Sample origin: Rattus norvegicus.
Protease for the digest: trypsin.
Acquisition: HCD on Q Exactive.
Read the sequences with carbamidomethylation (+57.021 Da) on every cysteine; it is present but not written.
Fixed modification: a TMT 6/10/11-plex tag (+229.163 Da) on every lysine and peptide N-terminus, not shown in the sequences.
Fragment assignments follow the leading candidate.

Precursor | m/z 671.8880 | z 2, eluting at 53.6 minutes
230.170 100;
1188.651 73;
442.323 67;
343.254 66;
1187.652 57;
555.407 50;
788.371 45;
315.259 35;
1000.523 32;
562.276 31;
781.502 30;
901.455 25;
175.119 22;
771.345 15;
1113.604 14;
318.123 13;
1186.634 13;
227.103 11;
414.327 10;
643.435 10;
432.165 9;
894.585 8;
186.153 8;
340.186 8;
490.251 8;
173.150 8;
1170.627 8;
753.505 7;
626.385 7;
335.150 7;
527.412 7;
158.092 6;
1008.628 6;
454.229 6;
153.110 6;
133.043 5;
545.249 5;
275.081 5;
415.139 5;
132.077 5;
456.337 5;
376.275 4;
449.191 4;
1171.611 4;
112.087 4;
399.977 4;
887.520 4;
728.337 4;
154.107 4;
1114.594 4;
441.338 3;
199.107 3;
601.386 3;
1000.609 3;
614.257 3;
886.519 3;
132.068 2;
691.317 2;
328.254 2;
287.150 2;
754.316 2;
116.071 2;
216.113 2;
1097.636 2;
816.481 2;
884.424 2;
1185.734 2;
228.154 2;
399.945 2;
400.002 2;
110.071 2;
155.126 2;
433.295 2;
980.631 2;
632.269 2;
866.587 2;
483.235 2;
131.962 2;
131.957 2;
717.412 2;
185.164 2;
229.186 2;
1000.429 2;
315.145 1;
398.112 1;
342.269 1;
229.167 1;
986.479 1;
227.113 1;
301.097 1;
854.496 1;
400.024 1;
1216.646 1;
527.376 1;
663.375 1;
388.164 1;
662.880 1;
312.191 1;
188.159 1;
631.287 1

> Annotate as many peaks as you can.
175.119 = y1 +R, 335.150 = y2 +C, 449.191 = y3 +N, 562.276 = y4 +L, 691.317 = y5 +E, 788.371 = y6 +P, 901.455 = y7 +L, 1000.523 = y8 +V, 343.254 = b1 +L, 442.323 = b2 +V, 555.407 = b3 +L, 781.502 = b5 +PE, 894.585 = b6 +L, 1008.628 = b7 +N, 158.092 = y1-NH3, 318.123 = y2-NH3, 432.165 = y3-NH3, 545.249 = y4-NH3, 771.345 = y6-NH3, 884.424 = y7-NH3, 315.259 = a1, 414.327 = a2, 527.412 = a3, 753.505 = a5, 866.587 = a6, 980.631 = a7, 662.880 = precursor-H2O++, 663.375 = precursor-NH3++, 199.107 = int(PE-CO), 227.103 = int(PE), 275.081 = int(NC), 340.186 = int(LPE), 388.164 = int(LNC), 454.229 = int(PELN), 614.257 = int(PELNC), 112.087 = imm R-NH3, 133.043 = imm C(cam), 230.170 = cleaved tag

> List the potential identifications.
LVLPELNCR
How sure: 99%
Next best: nothing close

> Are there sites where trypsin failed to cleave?
No site was missed.

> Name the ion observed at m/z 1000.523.
Identity of m/z 1000.523: y8 - the last 8 residues (VLPELNCR), charge 1+.

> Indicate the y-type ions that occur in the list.
y1, y2, y3, y4, y5, y6, y7 and y8.

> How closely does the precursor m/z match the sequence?
Theoretical m/z = 671.8893, thus error = -2.0 ppm.